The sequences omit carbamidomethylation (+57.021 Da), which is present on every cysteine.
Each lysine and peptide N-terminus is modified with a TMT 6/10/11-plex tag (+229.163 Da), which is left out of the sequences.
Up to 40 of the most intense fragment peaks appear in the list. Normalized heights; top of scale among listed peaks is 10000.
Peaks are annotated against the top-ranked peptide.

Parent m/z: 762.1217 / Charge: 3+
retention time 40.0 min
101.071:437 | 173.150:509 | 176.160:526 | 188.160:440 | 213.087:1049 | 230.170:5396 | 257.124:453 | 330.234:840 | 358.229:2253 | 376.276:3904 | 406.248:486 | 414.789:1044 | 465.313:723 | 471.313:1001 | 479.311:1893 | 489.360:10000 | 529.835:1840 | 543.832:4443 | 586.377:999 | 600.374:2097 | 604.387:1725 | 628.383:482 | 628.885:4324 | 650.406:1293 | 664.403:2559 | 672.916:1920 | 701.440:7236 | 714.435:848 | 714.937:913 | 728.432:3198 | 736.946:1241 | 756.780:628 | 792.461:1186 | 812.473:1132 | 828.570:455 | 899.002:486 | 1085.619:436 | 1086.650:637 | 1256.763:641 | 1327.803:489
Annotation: 376.276: y(1) +K; 489.360: y(2) +L; 604.387: y(3) +D; 701.440: y(4) +P; 1085.619: y(8); 358.229: b(1) +Q; 471.313: b(2) +L; 828.570: b(3) +K; 414.789: b(3)^2+; 479.311: b(4)^2+ +E; 1086.650: b(5) +E; 543.832: b(5)^2+; 600.374: b(6)^2+ +L; 1256.763: b(7) +G; 628.885: b(7)^2+; 1327.803: b(8) +A; 664.403: b(8)^2+; 728.432: b(9)^2+ +Q; 792.461: b(10)^2+ +Q; 586.377: y(3)-H2O; 812.473: y(5)-NH3; 406.248: y(5)-H2O^2+; 330.234: a(1); 213.087: internal PD; 257.124: internal QQ; 101.071: immonium Q; 230.170: tag ion
Proposed sequence: QLKEELGAQQPDLK
Confidence: firm
Molecular formula: C93[13C]12H177N22[15N]3O30
Monoisotopic mass: 2283.3407 Da
Mass error: +1.1 ppm
Explained intensity: 84%
Bond coverage: 13 of 13
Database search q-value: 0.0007
Precursor neutral mass: 2283.343 Da
Order not fixed by the main ion series: none

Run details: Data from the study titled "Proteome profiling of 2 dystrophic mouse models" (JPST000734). The sample analysed here came from Mus musculus. Sample conditions: strain: C57BL/6 background; material: tibialis anterior muscle; health: mixed: healthy and Duchenne muscular dystrophy models; time: 16 weeks of age; multiplexed genotypes: wild type, mdx, mdx52 (3 mice each); fraction: IEF fraction 62. Peptides were generated by digestion with trypsin. The spectra come from Q Exactive, and fragmentation was by HCD.